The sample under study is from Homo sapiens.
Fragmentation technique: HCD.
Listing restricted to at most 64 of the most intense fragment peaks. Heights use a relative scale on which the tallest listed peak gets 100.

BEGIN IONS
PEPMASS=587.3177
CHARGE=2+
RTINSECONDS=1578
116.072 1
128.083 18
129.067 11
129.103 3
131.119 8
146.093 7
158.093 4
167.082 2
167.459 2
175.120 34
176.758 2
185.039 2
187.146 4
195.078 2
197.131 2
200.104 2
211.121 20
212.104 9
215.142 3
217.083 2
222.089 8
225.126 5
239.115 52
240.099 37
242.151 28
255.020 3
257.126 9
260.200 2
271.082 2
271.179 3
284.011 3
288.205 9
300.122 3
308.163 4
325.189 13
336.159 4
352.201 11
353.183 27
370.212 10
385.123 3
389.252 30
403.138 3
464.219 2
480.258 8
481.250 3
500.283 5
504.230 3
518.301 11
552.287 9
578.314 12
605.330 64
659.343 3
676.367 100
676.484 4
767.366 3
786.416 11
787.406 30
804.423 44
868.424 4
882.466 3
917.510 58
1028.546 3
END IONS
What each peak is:
158.09,y1-NH3
175.12,y1
187.15,int(TL-CO)
197.13,int(TL-H2O)
200.10,int(QA)
215.14,int(TL)
217.08,int(SE)
239.12,b2-H2O
240.10,b2-NH3
242.15,int(QL)
257.13,b2
271.18,y2-NH3
288.21,y2
352.20,b3-H2O
353.18,b3-NH3
370.21,b3
389.25,y3
480.26,b4-H2O
500.28,y4-H2O
518.30,y4
552.29,b5-NH3
578.31,p-H2O 2+
605.33,y5
659.34,y6-NH3
676.37,y6
767.37,b7-H2O
786.42,y7-H2O
787.41,y7-NH3
804.42,y7
868.42,b8-H2O
917.51,y8
1028.55,y9-NH3
Best hit: QQLQASETLR
Posterior probability: 0.99
Mods: none
Calculated mass: 1172.6149 Da
Error: +5.0 ppm
From protein: A-kinase anchor protein 9 (AKAP9, Q99996)
Species: Homo sapiens
Measured neutral mass: 1172.621 Da
Stretches of unproven order: none